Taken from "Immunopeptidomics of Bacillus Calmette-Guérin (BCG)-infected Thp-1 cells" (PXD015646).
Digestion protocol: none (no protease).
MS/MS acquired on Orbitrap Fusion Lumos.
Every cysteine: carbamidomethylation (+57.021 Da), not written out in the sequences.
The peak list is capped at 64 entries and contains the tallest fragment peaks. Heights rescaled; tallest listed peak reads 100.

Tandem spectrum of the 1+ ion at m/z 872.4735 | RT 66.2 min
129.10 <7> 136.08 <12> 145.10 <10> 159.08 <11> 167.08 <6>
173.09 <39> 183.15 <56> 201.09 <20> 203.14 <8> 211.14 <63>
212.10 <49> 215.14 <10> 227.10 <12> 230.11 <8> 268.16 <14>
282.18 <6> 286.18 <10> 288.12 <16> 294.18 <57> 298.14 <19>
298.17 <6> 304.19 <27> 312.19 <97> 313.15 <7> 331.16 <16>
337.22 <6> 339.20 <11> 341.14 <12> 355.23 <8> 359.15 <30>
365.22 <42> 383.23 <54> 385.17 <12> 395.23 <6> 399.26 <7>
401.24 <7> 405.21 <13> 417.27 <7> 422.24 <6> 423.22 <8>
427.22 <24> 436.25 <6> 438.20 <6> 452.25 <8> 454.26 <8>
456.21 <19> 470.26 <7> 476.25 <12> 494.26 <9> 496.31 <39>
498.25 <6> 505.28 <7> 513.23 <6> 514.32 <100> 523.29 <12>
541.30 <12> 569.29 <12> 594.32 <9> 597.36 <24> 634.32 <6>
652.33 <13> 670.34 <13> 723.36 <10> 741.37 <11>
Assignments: y2 = 203.14, y3 = 304.19, y4 = 417.27, y5 = 514.32, b2 = 159.08, b3 = 230.11, b4 = 359.15, b5 = 456.21, b6 = 569.29, b7 = 670.34, b8 = 741.37, y3-H2O = 286.18, y4-H2O = 399.26, y5-H2O = 496.31, b4-H2O = 341.14, b5-H2O = 438.20, b7-H2O = 652.33, b8-H2O = 723.36, a4 = 331.16, a6 = 541.30, internal SAE = 288.12, internal PLT-H2O = 294.18, internal AEP = 298.14, internal PLT = 312.19, internal PLTA = 383.23, internal SAEP = 385.17
Peptide matches:
1. ASAEPLTAL [secure]
Modifications: none | Chemical formula: C38H65N9O14 | Error: +1.3 ppm | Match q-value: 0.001 | Protein: Transmembrane protein 229B (TMEM229B, Q8NBD8)